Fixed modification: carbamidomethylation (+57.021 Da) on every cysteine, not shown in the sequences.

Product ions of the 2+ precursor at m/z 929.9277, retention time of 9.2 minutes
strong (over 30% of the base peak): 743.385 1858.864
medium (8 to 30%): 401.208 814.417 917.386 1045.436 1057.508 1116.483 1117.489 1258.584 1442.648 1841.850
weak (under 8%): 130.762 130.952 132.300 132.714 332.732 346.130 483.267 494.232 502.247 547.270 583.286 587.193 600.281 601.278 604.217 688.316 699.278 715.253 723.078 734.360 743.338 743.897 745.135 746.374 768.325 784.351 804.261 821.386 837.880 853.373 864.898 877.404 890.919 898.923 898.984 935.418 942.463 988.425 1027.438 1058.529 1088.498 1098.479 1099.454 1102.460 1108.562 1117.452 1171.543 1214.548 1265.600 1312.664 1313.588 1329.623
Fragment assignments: y4 = 547.270; y6 +PV = 743.385; y7 +A = 814.417; y9 +DQ = 1057.508; y10 +N = 1171.543; y11 +S = 1258.584; y12 +A = 1329.623; y15 2+ +ESE = 837.880; b4 = 401.208; b6 +EA = 601.278; b7 +S = 688.316; b9 +ND = 917.386; b10 +Q = 1045.436; b11 +A = 1116.483; y4-CH4SO = 483.267; b8-H2O = 784.351; b10-H2O = 1027.438; b11-H2O = 1098.479; b11-NH3 = 1099.454; prec = 1858.864; b11 isotope = 1117.489
Proposed sequence: LAESEASNDQAPVQM[Oxidation]PR
Conf.: strong, 90%
Mods: oxidation on M15
Chemical formula: C75H123N23O30S
Bonds covered: 10 of 16
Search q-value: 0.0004
Observed mass: 1857.841 Da
Order not shown by the fragments: L1-A2, E3-S4, P12-V13, Q14-R17

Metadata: Sample details: organism: Vibrio parahaemolyticus; strain: RIMD2210633. Enzyme: trypsin.